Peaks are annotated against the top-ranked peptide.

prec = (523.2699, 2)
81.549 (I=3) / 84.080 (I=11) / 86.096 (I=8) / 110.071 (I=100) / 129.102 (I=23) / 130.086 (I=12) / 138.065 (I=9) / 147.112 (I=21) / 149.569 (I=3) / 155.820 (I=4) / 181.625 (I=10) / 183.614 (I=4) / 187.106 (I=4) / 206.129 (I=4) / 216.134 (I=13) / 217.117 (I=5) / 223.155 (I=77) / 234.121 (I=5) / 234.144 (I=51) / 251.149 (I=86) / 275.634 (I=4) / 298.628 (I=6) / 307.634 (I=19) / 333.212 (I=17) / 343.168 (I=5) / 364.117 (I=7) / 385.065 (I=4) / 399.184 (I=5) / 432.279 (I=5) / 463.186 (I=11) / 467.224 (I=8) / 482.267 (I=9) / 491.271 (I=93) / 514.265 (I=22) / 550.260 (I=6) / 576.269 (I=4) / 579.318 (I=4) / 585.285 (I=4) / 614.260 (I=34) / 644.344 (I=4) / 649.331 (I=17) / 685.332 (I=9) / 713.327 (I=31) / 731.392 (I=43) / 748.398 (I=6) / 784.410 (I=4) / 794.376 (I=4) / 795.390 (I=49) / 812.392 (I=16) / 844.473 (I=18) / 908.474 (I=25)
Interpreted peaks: 147.112 -> y1, 234.144 -> y2, 333.212 -> y3, 432.279 -> y4, 579.318 -> y5, 795.390 -> y7, 908.474 -> y8, 251.149 -> b2, 467.224 -> b4, 614.260 -> b5, 307.634 -> b5++, 713.327 -> b6, 812.392 -> b7, 129.102 -> y1-H2O, 130.086 -> y1-NH3, 216.134 -> y2-H2O, 217.117 -> y2-NH3, 731.392 -> y7-CH4SO, 844.473 -> y8-CH4SO, 550.260 -> b5-CH4SO, 298.628 -> b5-H2O++, 649.331 -> b6-CH4SO, 748.398 -> b7-CH4SO, 223.155 -> a2, 685.332 -> a6, 491.271 -> precursor-CH4SO++, 514.265 -> precursor-H2O++, 187.106 -> int(VS), 364.117 -> int(SEM(+15.99)), 463.186 -> int(SEM(+15.99)V), 84.080 -> Imm-K-NH3, 86.096 -> Imm-L/I, 110.071 -> Imm-H
Rank 1: HLSEM(+15.99)VVSK (0.99)
Calculated monoisotopic mass: 1044.5274 Da
Mass error: -2.0 ppm
Bonds covered: 7 of 8
Precursor neutral mass: 1044.525 Da
Order not fixed by the main ion series: S3-E4

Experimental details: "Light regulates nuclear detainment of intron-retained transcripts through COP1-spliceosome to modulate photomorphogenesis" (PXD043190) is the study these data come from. The material is from Arabidopsis thaliana. The sample: genotype: DCS1 overexpression (YFP tag); treatment: immunoprecipitation bait DCS1 (YFP tag). The protease here was trypsin. Fragmentation was carried out by HCD, with Orbitrap Fusion as the instrument.